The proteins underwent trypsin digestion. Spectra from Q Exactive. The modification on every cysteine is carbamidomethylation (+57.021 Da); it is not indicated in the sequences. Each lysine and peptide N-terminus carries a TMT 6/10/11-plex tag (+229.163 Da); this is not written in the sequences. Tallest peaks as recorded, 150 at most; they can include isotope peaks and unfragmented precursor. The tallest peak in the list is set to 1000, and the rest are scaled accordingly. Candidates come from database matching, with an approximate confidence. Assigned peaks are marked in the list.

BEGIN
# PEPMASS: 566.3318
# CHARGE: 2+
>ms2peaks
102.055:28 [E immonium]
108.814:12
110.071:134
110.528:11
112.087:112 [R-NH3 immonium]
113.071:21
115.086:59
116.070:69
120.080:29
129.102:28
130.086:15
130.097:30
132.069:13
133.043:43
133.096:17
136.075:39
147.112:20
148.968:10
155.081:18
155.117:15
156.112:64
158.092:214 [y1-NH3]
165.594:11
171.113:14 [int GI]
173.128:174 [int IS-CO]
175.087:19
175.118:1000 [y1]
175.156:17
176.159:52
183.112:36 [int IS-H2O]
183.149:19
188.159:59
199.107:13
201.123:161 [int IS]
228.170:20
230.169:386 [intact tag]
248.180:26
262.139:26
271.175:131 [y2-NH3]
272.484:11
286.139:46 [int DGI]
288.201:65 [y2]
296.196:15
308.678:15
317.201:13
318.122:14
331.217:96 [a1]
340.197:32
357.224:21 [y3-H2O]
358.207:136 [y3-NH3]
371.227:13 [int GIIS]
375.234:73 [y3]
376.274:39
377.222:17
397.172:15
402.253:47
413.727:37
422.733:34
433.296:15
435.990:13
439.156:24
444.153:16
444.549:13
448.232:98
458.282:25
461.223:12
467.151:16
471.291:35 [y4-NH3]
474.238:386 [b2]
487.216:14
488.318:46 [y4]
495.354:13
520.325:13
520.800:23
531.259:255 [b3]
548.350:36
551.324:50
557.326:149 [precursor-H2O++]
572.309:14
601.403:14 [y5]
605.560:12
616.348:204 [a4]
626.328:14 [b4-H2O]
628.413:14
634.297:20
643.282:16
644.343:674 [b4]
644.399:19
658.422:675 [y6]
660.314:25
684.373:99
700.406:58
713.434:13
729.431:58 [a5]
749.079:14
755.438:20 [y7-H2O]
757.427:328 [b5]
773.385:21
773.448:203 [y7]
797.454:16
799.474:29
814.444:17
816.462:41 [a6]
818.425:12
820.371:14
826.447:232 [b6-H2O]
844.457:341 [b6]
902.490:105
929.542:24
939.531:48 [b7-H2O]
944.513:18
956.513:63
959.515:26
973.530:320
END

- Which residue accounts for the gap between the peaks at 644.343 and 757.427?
  It works out to 113.084, which fits leucine or isoleucine (L/I) (residue mass 113.084).

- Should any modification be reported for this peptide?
  No modification to report.

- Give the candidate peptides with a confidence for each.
  EDGIISLR - secure

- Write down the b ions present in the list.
  b2, b3, b4, b5 and b6.

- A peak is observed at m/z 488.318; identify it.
  The m/z 488.318 peak is y4, meaning the last 4 residues (ISLR), charge 1+.

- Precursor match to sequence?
  Error in ppm: -0.7 (calculated m/z 566.3322).